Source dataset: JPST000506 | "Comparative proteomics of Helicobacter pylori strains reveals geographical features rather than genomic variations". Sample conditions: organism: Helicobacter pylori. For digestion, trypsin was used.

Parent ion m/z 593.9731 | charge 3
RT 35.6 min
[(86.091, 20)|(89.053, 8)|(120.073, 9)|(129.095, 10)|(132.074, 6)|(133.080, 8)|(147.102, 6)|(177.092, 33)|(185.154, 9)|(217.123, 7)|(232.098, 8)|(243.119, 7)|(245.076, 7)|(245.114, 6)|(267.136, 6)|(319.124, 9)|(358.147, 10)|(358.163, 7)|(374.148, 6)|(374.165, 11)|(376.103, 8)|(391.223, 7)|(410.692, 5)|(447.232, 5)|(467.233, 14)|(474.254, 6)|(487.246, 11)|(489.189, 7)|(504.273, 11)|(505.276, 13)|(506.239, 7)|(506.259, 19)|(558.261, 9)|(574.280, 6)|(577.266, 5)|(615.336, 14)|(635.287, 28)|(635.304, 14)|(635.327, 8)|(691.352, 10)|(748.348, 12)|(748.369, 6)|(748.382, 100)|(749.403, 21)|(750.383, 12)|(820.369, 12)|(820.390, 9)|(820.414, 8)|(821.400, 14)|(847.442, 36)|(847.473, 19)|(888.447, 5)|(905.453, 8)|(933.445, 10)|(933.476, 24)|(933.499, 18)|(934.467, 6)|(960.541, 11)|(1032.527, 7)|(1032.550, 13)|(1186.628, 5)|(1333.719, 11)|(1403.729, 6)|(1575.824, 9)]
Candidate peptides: {"(+57.02)-FNKPFELVLEDMLK": 0.65, "FNK(+57.02)PFELVLEDMLK": 0.10}
Matched peaks for the first candidate:
[(86.091, 20) [?]|(89.053, 8) [?]|(120.073, 9) [?]|(129.095, 10) [?]|(132.074, 6) [?]|(133.080, 8) [?]|(147.102, 6) [?]|(177.092, 33) [?]|(185.154, 9) [?]|(217.123, 7) [?]|(232.098, 8) [?]|(243.119, 7) [?]|(245.076, 7) [?]|(245.114, 6) [y4-NH3^2+]|(267.136, 6) [?]|(319.124, 9) [?]|(358.147, 10) [?]|(358.163, 7) [int LED]|(374.148, 6) [?]|(374.165, 11) [int PFE]|(376.103, 8) [?]|(391.223, 7) [y3]|(410.692, 5) [b6^2+]|(447.232, 5) [b3]|(467.233, 14) [b7^2+]|(474.254, 6) [?]|(487.246, 11) [int PFEL]|(489.189, 7) [?]|(504.273, 11) [?]|(505.276, 13) [?]|(506.239, 7) [?]|(506.259, 19) [y4]|(558.261, 9) [?]|(574.280, 6) [?]|(577.266, 5) [?]|(615.336, 14) [?]|(635.287, 28) [?]|(635.304, 14) [y5]|(635.327, 8) [?]|(691.352, 10) [b5]|(748.348, 12) [?]|(748.369, 6) [?]|(748.382, 100) [y6]|(749.403, 21) [?]|(750.383, 12) [?]|(820.369, 12) [?]|(820.390, 9) [b6]|(820.414, 8) [?]|(821.400, 14) [?]|(847.442, 36) [?]|(847.473, 19) [y7]|(888.447, 5) [?]|(905.453, 8) [?]|(933.445, 10) [?]|(933.476, 24) [b7]|(933.499, 18) [?]|(934.467, 6) [b7 M+1]|(960.541, 11) [y8]|(1032.527, 7) [?]|(1032.550, 13) [b8]|(1186.628, 5) [?]|(1333.719, 11) [y11]|(1403.729, 6) [?]|(1575.824, 9) [y13]]